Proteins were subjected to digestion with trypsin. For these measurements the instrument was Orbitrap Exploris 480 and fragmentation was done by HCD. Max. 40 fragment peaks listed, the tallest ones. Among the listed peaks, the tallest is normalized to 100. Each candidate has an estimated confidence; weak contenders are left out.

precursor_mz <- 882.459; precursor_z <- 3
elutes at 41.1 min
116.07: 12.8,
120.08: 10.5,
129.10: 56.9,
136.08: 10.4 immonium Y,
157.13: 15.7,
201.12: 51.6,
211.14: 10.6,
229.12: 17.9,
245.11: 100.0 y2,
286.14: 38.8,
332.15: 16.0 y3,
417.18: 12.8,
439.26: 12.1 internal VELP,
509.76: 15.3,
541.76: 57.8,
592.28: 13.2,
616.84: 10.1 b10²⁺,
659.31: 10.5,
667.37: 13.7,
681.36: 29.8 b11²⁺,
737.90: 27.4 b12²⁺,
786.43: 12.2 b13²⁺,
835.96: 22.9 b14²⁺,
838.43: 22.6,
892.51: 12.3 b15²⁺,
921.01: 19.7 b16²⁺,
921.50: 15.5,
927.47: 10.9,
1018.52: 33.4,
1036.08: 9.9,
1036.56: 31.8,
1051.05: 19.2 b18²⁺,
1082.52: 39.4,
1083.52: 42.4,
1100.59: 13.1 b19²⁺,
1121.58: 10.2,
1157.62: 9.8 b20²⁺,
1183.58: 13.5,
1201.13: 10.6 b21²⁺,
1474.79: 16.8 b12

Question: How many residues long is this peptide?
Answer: The peptide has 23 residues.

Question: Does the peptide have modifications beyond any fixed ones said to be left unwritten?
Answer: Modifications to report: none.

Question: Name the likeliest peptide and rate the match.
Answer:
  KLENDRYTLVELPVLGMEVNSPE (99%)
Likely interfering peptide: DIGMLELAEKAGIKYPLIDVAVTPM(ox)GNGAGHAVR [z=4] - 229.12 is b2; 286.14 is b3; 417.18 is b4; 659.31 is b6; 667.37 is y7; 838.43 is y9; 1082.52 is y11